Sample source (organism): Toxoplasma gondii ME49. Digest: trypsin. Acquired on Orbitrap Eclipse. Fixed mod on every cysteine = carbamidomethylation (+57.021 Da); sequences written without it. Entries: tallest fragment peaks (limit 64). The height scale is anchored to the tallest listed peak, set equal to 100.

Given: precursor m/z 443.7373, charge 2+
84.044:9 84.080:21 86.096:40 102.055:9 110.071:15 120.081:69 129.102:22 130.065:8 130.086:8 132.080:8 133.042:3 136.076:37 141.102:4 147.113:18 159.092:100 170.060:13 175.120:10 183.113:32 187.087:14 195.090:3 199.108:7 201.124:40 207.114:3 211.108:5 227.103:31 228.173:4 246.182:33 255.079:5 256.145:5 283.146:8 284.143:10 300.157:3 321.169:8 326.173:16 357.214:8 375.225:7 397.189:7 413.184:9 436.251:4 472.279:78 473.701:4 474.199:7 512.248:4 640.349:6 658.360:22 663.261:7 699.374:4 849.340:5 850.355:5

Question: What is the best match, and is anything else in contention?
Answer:
- EVWPEVK, firm

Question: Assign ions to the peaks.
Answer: 84.044: imm E-18; 84.080: imm K-17; 102.055: a1; 129.102: y1-18; 130.086: y1-17; 147.113: y1; 159.092: imm W; 199.108: int PE-28; 201.124: a2; 211.108: b2-18; 227.103: int PE; 228.173: y2-18; 246.182: y2; 321.169: y5-17^2; 326.173: int PEV; 357.214: y3-18; 375.225: y3; 397.189: b3-18; 413.184: int WPE; 472.279: y4; 512.248: b4; 640.349: y5-18; 658.360: y5

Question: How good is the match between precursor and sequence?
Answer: Calculated m/z 443.7371 implies an error of +0.5 ppm.

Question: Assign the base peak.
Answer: The ion imm W gives the peak at m/z 159.092; it corresponds to the immonium ion of tryptophan.

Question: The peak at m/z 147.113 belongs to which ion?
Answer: The peak at m/z 147.113 comes from y1, that is, the last residue (K), charge 1+.